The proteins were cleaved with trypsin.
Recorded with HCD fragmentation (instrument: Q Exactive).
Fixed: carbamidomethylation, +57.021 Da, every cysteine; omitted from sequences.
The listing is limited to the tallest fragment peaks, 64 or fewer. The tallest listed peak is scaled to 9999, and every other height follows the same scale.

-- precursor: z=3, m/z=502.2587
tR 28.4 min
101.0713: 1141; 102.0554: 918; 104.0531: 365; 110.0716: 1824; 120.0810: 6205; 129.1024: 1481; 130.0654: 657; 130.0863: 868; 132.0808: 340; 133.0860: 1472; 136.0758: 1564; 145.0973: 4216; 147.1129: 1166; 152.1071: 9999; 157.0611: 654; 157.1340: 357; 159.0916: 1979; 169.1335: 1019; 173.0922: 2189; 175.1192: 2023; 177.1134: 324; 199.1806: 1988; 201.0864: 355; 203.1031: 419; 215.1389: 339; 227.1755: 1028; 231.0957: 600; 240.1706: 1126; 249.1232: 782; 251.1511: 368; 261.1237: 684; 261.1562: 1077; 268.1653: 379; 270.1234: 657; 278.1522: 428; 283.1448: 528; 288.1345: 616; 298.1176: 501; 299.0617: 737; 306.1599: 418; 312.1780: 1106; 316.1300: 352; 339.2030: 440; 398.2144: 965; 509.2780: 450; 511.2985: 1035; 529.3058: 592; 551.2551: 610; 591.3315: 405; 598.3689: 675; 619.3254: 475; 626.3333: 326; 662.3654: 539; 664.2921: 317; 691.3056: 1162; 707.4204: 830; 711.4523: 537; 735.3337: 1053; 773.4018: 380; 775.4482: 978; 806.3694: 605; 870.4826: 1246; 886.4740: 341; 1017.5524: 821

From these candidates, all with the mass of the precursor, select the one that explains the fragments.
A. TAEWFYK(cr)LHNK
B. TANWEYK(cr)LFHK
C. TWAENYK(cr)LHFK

It's A: TAEWFYK(cr)LHNK. b and y ions matched to peaks: 9 for A, 2 for B and 4 for C.

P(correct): 99%
What each peak is:
Imm-E	102.0554
Imm-H	110.0716
Imm-F	120.0810
y1-H2O	129.1024
y1-NH3	130.0863
Imm-Y	136.0758
a2	145.0973
y1	147.1129
Imm-W	159.0916
b2	173.0922
y2	261.1562
y3	398.2144
y7^2+	509.2780
y4	511.2985
y5	707.4204
y6	870.4826
y7	1017.5524